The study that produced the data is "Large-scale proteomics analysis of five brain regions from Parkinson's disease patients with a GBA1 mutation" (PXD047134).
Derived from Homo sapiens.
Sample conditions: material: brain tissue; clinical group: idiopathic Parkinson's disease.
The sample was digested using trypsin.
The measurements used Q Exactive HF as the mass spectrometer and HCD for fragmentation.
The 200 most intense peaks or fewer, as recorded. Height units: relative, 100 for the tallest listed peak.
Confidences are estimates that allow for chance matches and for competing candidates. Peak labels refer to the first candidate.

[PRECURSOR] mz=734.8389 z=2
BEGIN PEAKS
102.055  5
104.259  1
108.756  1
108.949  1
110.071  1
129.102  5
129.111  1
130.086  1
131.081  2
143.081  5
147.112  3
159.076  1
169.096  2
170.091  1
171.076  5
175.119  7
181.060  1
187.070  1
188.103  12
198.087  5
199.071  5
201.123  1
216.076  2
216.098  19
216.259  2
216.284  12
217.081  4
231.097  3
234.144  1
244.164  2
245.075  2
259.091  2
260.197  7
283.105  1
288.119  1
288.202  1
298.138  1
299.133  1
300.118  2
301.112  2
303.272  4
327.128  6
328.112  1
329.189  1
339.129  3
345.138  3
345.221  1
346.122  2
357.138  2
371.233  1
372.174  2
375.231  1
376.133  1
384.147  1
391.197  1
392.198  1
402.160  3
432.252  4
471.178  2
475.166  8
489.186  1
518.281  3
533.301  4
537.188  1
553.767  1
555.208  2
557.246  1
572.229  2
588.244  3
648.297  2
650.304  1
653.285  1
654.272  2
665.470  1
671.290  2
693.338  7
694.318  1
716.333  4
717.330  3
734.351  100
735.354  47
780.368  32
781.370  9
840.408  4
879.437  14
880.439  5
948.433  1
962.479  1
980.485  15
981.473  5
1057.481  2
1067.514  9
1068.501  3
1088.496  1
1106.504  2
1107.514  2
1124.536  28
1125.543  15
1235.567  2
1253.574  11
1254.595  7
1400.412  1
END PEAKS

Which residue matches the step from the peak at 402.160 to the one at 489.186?
Delta = 87.026; match: serine (S) (residue mass 87.032).

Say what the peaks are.
102.055 [imm E], 131.081 [TG-CO internal], 159.076 [TG internal], 175.119 [y1], 187.070 [EG internal], 188.103 [a2], 198.087 [b2-H2O], 199.071 [b2-NH3], 201.123 [TV internal], 216.098 [b2], 231.097 [TE internal], 288.119 [TEG internal], 288.202 [y2], 327.128 [b3-H2O], 328.112 [b3-NH3], 345.138 [b3], 375.231 [y3], 384.147 [b4-H2O], 402.160 [b4], 432.252 [y4], 471.178 [b5-H2O], 489.186 [b5], 533.301 [y5], 553.767 [y11-H2O++], 572.229 [b6-H2O], 671.290 [b7-H2O], 693.338 [y6], 780.368 [y7], 781.370 [y7 isotope], 879.437 [y8], 880.439 [y8 isotope], 962.479 [y9-H2O], 980.485 [y9], 1067.514 [y10], 1106.504 [y11-H2O], 1107.514 [y11-NH3], 1124.536 [y11], 1125.543 [y11 isotope], 1235.567 [y12-H2O], 1253.574 [y12]

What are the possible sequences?
NTEGSTVSC[Carbamidomethyl]TGSIR, 0.99

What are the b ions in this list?
b2, b3, b4 and b5.

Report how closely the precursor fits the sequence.
Taking 734.8385 as the calculated m/z, the error equals +0.6 ppm.